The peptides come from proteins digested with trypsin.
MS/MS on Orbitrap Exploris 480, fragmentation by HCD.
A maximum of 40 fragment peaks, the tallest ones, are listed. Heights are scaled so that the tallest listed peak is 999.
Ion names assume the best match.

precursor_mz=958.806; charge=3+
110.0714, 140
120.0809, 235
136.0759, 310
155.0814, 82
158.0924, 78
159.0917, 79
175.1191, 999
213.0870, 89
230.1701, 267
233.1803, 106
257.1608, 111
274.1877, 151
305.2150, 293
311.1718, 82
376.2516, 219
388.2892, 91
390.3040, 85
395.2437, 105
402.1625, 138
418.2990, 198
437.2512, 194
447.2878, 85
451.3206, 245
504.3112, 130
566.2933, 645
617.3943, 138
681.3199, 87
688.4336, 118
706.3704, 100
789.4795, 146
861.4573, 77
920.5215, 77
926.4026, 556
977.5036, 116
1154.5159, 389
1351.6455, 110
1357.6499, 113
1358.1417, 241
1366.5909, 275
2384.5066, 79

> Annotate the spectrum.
{"y1": 175.1191, "y4": 566.2933, "y7": 926.4026, "y9": 1154.5159, "Imm-Y": 136.0759, "intact tag": 305.2150, "y11": 1366.5909, "b1": 376.2516, "y3": 437.2512, "y2": 274.1877, "b6": 789.4795, "b4": 617.3943, "b3": 504.3112, "b5": 688.4336, "y2-NH3": 257.1608, "int PD": 213.0870, "y5": 681.3199, "b2": 447.2878, "y1-NH3": 158.0924, "b7": 920.5215}

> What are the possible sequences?
[TMTpro]-AAGLATMISTMRPDIDNMDEYVR
Chance of being right: 0.99

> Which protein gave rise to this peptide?
Splicing factor 3B subunit 1 (SF3B1, O75533), residues 603 to 625.

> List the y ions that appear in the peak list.
y1, y2, y3, y4, y5, y7, y9 and y11.

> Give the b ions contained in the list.
b1, b2, b3, b4, b5, b6 and b7.

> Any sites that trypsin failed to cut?
It has none.